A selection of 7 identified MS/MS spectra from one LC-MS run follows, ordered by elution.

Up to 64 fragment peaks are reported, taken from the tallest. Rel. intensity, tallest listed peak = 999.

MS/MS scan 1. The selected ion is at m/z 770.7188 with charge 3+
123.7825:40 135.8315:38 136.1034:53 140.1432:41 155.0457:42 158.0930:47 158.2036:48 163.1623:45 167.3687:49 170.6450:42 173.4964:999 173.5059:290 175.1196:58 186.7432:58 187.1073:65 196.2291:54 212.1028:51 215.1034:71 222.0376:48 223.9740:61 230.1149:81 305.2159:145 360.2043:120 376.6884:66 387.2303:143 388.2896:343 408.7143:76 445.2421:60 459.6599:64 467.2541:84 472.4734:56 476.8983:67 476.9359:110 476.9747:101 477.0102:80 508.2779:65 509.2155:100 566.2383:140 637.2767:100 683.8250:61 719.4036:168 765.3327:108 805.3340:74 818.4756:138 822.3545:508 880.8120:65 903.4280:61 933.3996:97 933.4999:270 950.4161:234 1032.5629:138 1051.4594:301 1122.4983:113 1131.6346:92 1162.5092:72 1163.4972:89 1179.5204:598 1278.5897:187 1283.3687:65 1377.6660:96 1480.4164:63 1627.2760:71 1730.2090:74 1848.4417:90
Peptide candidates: {"DGNK[TMTpro]VDVVGATQGQAGSC[Carbamidomethyl]SR": "near certain, 99%"}
Elemental formula: C86[13C]7H157N29[15N]2O35S
Bond coverage: 14 of 19
From protein: Eukaryotic translation initiation factor 4B (Eif4b, Q8BGD9)
Ions assigned: 155.0457: b(2)-H2O, 158.0930: y(1)-NH3, 175.1196: y(1), 187.1073: internal VD-CO, 212.1028: internal TQ-H2O, 215.1034: internal VD, 230.1149: internal TQ, 305.2159: tag ion, 360.2043: b(4)^2, 467.2541: b(6)^2, 508.2779: b(7)-NH3^2, 509.2155: y(4), 566.2383: y(5), 637.2767: y(6), 719.4036: b(4), 765.3327: y(7), 805.3340: y(8)-NH3, 818.4756: b(5), 822.3545: y(8), 933.4999: b(6), 950.4161: y(9), 1032.5629: b(7), 1051.4594: y(10), 1122.4983: y(11), 1131.6346: b(8), 1179.5204: y(12), 1278.5897: y(13), 1377.6660: y(14)

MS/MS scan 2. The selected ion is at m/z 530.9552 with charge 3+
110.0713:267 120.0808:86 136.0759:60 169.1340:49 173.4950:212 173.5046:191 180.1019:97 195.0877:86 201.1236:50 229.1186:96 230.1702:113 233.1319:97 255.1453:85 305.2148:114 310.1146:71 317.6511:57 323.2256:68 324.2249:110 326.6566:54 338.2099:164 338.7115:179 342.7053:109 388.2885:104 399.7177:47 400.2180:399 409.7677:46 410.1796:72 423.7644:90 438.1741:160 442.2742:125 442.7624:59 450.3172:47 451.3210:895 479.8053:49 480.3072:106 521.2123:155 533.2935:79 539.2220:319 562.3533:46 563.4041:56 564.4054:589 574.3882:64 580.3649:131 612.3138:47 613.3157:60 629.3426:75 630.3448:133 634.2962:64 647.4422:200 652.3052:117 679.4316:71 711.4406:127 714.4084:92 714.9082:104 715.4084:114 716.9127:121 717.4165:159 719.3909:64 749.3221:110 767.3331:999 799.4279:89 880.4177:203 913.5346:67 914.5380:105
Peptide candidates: {"HGDGATLDIM[Oxidation]LK[TMTpro]": "near certain, 99%"}
Elemental formula: C62[13C]7H116N16[15N]2O22S
Bond coverage: 9 of 11
From protein: Puromycin-sensitive aminopeptidase (Npepps, Q11011)
Ions assigned: 110.0713: imm. H, 195.0877: b(2), 201.1236: internal LD-CO, 229.1186: internal LD, 305.2148: tag ion, 310.1146: b(3), 317.6511: b(7)-H2O^2, 326.6566: b(7)^2, 410.1796: a(5), 438.1741: b(5), 451.3210: y(1), 521.2123: b(6)-H2O, 539.2220: b(6), 564.4054: y(2), 634.2962: b(7)-H2O, 647.4422: y(3)-CH4SO, 652.3052: b(7), 711.4406: y(3), 749.3221: b(8)-H2O, 767.3331: b(8), 880.4177: b(9)

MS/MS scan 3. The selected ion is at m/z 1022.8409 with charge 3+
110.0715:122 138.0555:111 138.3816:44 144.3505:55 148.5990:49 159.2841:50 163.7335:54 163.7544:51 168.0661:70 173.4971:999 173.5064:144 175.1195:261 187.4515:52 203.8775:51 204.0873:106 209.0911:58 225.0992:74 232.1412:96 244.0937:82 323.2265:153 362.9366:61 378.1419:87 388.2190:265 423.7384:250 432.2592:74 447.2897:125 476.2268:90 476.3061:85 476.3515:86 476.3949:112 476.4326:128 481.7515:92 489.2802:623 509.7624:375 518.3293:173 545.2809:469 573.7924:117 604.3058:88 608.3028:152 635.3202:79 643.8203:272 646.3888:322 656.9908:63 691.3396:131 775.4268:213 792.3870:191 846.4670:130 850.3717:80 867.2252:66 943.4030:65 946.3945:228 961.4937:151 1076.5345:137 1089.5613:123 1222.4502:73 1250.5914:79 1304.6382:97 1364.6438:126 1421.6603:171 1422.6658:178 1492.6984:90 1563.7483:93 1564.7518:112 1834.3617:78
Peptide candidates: {"[TMTpro]-AAAQEADGAGSAVVAAGGGSSGQVTSN[Deamidated]GSIGR isolated at M+1": "very likely, 90%"}
Elemental formula: C117[13C]7H206N38[15N]2O50
Bond coverage: 21 of 31
From protein: Putative lipid scramblase CLPTM1 (Clptm1, Q8VBZ3)
Ions assigned: 175.1195: y(1), 232.1412: y(2), 244.0937: internal ADG, 432.2592: y(4), 447.2897: b(2), 489.2802: y(5), 518.3293: b(3), 604.3058: y(6), 646.3888: b(4), 691.3396: y(7), 775.4268: b(5), 792.3870: y(8), 846.4670: b(6), 961.4937: b(7), 1076.5345: y(11), 1089.5613: b(9), 1250.5914: y(13), 1304.6382: b(12), 1364.6438: y(15), 1421.6603: y(16), 1422.6658: y(16) 13C, 1492.6984: y(17), 1563.7483: y(18), 1564.7518: y(18) 13C

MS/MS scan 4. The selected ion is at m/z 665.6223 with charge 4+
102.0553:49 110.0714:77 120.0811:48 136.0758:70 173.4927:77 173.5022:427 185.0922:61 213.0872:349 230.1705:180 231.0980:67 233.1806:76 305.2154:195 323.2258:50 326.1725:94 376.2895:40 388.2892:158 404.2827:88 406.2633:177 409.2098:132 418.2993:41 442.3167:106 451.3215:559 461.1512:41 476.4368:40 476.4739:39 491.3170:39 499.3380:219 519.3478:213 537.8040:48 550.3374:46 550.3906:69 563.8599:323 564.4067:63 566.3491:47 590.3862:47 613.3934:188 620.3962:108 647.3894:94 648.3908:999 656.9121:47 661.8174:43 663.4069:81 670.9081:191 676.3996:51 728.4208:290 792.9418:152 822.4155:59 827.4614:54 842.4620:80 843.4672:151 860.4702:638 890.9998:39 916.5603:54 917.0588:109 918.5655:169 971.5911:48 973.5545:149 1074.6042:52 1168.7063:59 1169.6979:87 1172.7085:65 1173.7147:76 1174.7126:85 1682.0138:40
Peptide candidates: {"[TMTpro]-TLEPDLTEDDVENK[TMTpro]K[TMTpro] isolated at M+1": "near certain, 99%"}
Elemental formula: C97[13C]21H195N21[15N]6O40
Bond coverage: 13 of 14
From protein: Transcriptional repressor p66 alpha (Gatad2a, Q8CHY6)
Ions assigned: 102.0553: imm. E, 185.0922: internal PD-CO, 213.0872: internal PD, 231.0980: internal TE, 305.2154: tag ion, 326.1725: internal PDL, 406.2633: b(1), 442.3167: y(2)^2, 451.3215: y(1), 461.1512: internal TEDD, 499.3380: y(3)^2, 519.3478: b(2), 563.8599: y(4)^2, 613.3934: y(5)^2, 620.3962: a(3), 648.3908: b(3), 670.9081: y(6)^2, 676.3996: internal ENK[TMTpro], 728.4208: y(7)^2, 792.9418: y(8)^2, 842.4620: b(5)-H2O, 843.4672: y(9)^2, 860.4702: b(5), 890.9998: y(10)-H2O^2, 973.5545: b(6), 1074.6042: b(7)

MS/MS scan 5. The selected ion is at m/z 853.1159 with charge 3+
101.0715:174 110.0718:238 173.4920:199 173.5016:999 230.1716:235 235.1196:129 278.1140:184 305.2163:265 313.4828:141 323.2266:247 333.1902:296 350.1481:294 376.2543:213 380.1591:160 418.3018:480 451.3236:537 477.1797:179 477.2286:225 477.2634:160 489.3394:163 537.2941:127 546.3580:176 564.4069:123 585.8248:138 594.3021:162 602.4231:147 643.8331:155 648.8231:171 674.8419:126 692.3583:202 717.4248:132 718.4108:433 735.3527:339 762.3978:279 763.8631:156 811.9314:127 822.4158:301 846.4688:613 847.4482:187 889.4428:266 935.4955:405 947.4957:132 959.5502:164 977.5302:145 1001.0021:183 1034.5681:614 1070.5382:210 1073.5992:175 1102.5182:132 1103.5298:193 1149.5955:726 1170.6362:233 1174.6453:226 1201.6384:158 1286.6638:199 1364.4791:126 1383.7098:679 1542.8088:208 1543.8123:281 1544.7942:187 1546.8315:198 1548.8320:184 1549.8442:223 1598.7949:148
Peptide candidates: {"[TMTpro]-LQGDQINTPHDVLVEYQQR": "near certain, 99%"}
Elemental formula: C105[13C]7H178N30[15N]2O36
Bond coverage: 13 of 18
From protein: Uridine phosphorylase 1 (Upp1, P52624)
Ions assigned: 101.0715: imm. Q, 110.0718: imm. H, 235.1196: internal PH, 305.2163: tag ion, 350.1481: internal PHD, 418.3018: b(1), 546.3580: b(2), 594.3021: y(4), 643.8331: y(10)^2, 692.3583: y(11)^2, 718.4108: b(4), 762.3978: b(11)^2, 811.9314: b(12)^2, 822.4158: y(6), 846.4688: b(5), 847.4482: precursor-NH3^3, 935.4955: y(7), 959.5502: b(6), 1034.5681: y(8), 1070.5382: y(18)^2, 1073.5992: b(7), 1149.5955: y(9), 1174.6453: b(8), 1286.6638: y(10), 1383.7098: y(11), 1598.7949: y(13)

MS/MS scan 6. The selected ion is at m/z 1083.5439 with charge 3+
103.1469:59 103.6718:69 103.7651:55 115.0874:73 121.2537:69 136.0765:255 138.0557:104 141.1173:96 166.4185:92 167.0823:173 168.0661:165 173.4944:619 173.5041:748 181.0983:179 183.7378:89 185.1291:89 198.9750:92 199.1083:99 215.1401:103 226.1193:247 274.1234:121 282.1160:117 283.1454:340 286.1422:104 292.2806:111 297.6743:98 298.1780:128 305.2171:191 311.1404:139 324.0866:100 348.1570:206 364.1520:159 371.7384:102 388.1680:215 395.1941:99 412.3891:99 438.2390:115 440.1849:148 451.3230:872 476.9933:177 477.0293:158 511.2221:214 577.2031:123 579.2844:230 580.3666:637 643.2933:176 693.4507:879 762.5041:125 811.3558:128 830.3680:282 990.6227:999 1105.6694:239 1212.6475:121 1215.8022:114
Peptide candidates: {"YFEAYLPQGTASSSNPSAC[Carbamidomethyl]LNPTVLEK[TMTpro]": "very likely, 90%"}
Elemental formula: C138[13C]7H223N33[15N]2O47S
Bond coverage: 7 of 26
From protein: 5-hydroxymethyl-dUMP N-hydrolase (Dnph1, Q80VJ3)
Ions assigned: 136.0765: imm. Y, 283.1454: a(2), 298.1780: internal PTV, 305.2171: tag ion, 311.1404: b(2), 348.1570: internal FEA, 364.1520: internal EAY, 388.1680: internal C[Carbamidomethyl]LN, 440.1849: b(3), 451.3230: y(1), 511.2221: b(4), 580.3666: y(2), 643.2933: internal PSAC[Carbamidomethyl]LN, 693.4507: y(3), 990.6227: y(6)

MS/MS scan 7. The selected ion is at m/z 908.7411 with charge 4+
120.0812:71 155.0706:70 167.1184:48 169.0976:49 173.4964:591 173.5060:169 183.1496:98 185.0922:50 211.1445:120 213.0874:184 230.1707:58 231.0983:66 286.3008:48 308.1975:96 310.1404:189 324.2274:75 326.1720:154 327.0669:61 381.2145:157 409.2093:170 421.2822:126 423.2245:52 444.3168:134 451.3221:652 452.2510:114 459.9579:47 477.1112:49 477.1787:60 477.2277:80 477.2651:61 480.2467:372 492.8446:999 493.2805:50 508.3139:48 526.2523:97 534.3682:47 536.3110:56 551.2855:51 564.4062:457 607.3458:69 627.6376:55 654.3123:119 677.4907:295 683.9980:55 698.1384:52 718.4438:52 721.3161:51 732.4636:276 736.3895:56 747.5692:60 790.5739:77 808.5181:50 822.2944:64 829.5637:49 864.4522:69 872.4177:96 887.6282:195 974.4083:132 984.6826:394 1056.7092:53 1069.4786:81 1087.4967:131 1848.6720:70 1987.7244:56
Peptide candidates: {"TEADTEQQALPLPDLAEQFAPPDVAPPLLIK[TMTpro]": "very likely, 90%"}
Elemental formula: C159[13C]7H264N36[15N]2O52
Bond coverage: 10 of 30
From protein: Phosphatidylinositol 3-kinase regulatory subunit alpha (Pik3r1, P26450)
Ions assigned: 120.0812: imm. F, 169.0976: internal AP, 183.1496: internal LP-CO, 211.1445: internal LP, 213.0874: b(2)-H2O, 231.0983: b(2), 308.1975: internal PLP, 310.1404: internal PPD, 324.2274: internal LPL, 326.1720: internal LPD, 409.2093: internal PPDV, 421.2822: internal LPLP, 423.2245: internal PLPD, 444.3168: y(5)^2, 451.3221: y(1), 480.2467: internal PPDVA, 492.8446: y(6)^2, 526.2523: internal PDLAE, 534.3682: internal PPLLI, 536.3110: internal PLPDL, 564.4062: y(2), 607.3458: internal PLPDLA, 654.3123: internal PDLAEQ, 677.4907: y(3), 732.4636: y(11)^2, 790.5739: y(4), 887.6282: y(5), 974.4083: b(9), 984.6826: y(6), 1069.4786: b(10)-H2O, 1087.4967: b(10)

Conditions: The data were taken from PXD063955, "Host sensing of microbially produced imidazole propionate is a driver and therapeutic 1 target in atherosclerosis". Sample organism: Mus musculus. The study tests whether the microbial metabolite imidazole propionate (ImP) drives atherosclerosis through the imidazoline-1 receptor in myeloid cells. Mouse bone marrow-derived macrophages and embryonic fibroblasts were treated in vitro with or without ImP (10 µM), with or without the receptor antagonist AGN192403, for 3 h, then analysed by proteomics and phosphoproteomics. Digestion protease: trypsin. Mass spectrometer Orbitrap Fusion, fragmentation HCD.